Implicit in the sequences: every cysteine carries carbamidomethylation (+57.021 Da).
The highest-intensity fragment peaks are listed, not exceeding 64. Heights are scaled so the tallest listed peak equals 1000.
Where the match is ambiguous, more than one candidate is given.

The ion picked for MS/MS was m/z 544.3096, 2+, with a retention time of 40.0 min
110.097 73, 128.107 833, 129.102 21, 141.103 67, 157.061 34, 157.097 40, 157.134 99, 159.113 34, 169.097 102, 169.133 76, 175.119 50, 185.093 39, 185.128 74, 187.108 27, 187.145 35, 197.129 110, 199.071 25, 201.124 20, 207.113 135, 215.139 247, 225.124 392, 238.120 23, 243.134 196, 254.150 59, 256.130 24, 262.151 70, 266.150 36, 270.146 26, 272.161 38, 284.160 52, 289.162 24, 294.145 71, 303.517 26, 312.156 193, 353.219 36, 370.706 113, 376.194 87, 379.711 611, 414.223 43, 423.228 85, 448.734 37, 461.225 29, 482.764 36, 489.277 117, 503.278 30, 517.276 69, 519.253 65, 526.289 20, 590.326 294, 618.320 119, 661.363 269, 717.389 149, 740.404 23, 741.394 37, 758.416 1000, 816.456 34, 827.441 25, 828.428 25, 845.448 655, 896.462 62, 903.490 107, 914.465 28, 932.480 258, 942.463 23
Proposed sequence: ALSVVVTENR
Probability correct: 0.90
Modified residues: none
Theoretical neutral mass: 1086.6033 Da
Error: +1.2 ppm
Explained intensity: 11%
Backbone bonds with an ion: 7 of 9
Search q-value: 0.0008
Protein: WxL domain-containing protein (KB449_30450, A0ABT6TR17)
Protein positions: 111-120
Neutral mass: 1086.605 Da
Order taken from the database: A1-L2, T7-E8
Assigned peaks:
157.134,a(2)
175.119,y(1)
185.128,b(2)
254.150,b(3)-H2O
272.161,b(3)
289.162,y(2)
353.219,b(4)-H2O
519.253,y(4)
618.320,y(5)
717.389,y(6)
816.456,y(7)
903.490,y(8)

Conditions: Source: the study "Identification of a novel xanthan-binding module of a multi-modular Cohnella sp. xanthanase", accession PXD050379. The sample was sourced from Cohnella sp. The sample: strain: 56 VKM B-36720; genome: JAZDQE000000000; material: culture supernatant (secretome); extract: in-gel tryptic digest. The protease used was trypsin. Instrument = Q Exactive HF; fragmentation = HCD.